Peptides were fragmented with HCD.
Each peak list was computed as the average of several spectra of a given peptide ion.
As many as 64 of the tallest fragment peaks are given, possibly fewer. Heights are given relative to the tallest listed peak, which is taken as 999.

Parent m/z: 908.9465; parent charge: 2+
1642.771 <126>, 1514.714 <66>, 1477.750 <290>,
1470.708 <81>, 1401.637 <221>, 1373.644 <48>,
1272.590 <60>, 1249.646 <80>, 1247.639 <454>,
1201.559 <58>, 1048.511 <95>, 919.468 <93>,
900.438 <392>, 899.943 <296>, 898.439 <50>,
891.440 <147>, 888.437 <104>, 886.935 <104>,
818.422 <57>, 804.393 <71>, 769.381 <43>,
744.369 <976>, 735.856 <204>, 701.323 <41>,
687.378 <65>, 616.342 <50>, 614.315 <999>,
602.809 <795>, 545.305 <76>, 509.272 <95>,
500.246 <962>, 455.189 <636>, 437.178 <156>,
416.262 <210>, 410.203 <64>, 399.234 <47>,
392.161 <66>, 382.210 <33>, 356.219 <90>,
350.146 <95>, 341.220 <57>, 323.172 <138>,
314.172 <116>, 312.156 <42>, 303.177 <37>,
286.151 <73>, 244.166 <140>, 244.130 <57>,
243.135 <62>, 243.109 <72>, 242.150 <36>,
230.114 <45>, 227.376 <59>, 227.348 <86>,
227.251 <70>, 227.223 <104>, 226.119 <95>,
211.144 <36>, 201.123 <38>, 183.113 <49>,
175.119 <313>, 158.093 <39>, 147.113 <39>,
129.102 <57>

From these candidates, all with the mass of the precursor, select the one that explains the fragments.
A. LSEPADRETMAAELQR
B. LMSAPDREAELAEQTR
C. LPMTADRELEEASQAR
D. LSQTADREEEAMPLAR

Which one? A, LSEPADRETMAAELQR. Matched b and y ion counts: 21 for A, 4 for B, 3 for C and 4 for D.

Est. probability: 99%
Labelled peaks: y13++ = 744.369, b9++ = 500.246, y10++ = 602.809, p-NH3++ = 900.438, y1 = 175.119, p-H2O++ = 899.943, b13 = 1401.637, y3 = 416.262, y13-NH3++ = 735.856, b15 = 1642.771, internal AEL = 314.172, y9 = 1048.511, y8 = 919.468, y13-NH3 = 1470.708, y4 = 545.305, y2-NH3 = 286.151, b14 = 1514.714, y6 = 687.378, internal EL = 243.135, b12 = 1272.590, b11 = 1201.559, y7 = 818.422, b8 = 898.439, y5 = 616.342, b2-H2O = 183.113, y12-NH3 = 1373.644, y3-NH3 = 399.234, b7 = 769.381, b3-H2O = 312.156, b13++ = 701.323, y1-NH3 = 158.093, b2 = 201.123, y2 = 303.177, internal LQ = 242.150